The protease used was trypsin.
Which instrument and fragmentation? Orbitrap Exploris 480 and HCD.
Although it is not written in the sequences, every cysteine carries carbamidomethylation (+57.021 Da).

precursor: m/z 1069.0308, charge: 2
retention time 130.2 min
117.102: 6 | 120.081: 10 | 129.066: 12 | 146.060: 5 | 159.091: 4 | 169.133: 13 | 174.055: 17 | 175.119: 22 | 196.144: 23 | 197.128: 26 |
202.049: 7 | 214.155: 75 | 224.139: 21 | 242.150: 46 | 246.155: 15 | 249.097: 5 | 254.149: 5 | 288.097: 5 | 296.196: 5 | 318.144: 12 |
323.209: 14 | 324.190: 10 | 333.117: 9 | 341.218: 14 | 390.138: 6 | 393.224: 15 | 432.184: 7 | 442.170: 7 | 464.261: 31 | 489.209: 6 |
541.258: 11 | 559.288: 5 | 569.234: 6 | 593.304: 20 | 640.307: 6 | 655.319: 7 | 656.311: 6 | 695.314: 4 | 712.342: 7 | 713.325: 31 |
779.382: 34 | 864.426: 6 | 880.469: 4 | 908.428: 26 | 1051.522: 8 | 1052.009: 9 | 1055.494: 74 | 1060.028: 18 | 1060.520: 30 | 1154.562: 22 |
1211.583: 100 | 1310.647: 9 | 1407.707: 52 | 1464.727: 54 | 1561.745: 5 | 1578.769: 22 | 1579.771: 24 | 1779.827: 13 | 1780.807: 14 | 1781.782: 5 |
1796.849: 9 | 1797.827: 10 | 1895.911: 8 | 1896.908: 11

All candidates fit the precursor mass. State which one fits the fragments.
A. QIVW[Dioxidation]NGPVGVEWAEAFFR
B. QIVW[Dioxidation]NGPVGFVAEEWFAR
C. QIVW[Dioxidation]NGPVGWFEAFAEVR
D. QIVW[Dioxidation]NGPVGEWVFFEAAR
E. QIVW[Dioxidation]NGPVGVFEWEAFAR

The answer is E. Matched b and y ions by option: 13 for A, 15 for B, 12 for C, 14 for D and 19 for E.

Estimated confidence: highly likely
Labelled peaks: 1211.583 y10, 214.155 a2, 1055.494 y8, 1464.727 y13, 1407.707 y12, 242.150 b2, 779.382 y6, 464.261 y4, 713.325 b6-17, 1060.520 precursor-17^2, 197.128 PV internal, 908.428 y7, 1579.771 y14 M+1, 1578.769 y14, 175.119 y1, 1154.562 y9, 224.139 b2-18, 593.304 y5, 1060.028 precursor-18^2, 246.155 y2, 393.224 y3, 341.218 b3, 323.209 b3-18, 169.133 PV-28 internal, 318.144 VW[Dioxidation] internal, 1896.908 y16 M+1, 324.190 b3-17, 120.081 imm F, 333.117 W[Dioxidation]N internal, 1310.647 y11, 1796.849 y15, 1895.911 y16, 655.319 b5-18, 712.342 b6-18, 390.138 W[Dioxidation]NG internal, 489.209 VW[Dioxidation]NG internal, 1561.745 y14-17, 559.288 b4, 254.149 GPV internal, 159.091 imm W